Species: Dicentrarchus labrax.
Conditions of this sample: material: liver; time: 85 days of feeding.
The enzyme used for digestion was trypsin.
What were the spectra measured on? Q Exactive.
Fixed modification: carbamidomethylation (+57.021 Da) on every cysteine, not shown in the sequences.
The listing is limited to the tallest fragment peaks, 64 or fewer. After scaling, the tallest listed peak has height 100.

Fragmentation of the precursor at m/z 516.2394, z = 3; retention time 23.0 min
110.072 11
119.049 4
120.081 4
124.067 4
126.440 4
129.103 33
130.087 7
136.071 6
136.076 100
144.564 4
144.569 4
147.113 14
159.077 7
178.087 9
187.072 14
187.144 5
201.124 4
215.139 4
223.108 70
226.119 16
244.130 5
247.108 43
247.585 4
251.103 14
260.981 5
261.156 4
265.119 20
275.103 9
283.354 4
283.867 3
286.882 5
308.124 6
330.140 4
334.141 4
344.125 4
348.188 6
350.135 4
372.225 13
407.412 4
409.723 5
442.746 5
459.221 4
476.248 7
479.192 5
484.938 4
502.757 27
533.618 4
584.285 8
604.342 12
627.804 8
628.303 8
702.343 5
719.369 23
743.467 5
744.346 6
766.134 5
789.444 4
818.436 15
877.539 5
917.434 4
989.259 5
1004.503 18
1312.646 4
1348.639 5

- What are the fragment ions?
  147.113 is y1; 261.156 is y2; 348.188 is y3; 476.248 is y4; 604.342 is y5; 719.369 is y6; 818.436 is y7; 409.723 is y7++; 1004.503 is y9; 502.757 is y9++; 584.285 is y10++; 627.804 is y11++; 129.103 is y1-H2O; 130.087 is y1-NH3; 244.130 is y2-NH3; 459.221 is y4-NH3; 702.343 is y6-NH3; 275.103 is b2-H2O; 265.119 is a2; 159.077 is internal GE-CO; 187.072 is internal GE; 223.108 is internal YS-CO; 251.103 is internal YS; 308.124 is internal SYG; 330.140 is internal QSN; 350.135 is internal YGE; 136.076 is imm(Y); 628.303 is y11++ iso1

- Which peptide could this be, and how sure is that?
  EYSYGEVDKQSNK, 99%

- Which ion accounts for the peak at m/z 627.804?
  The signal at m/z 627.804 is annotated y11++: the last 11 residues (SYGEVDKQSNK), charge 2+.

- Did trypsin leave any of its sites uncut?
  1; cleavage was missed after K9.

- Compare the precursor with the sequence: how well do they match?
  Error in ppm: +1.1 (calculated m/z 516.2388).

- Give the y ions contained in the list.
  y1, y2, y3, y4, y5, y6, y7, y9, y10 and y11.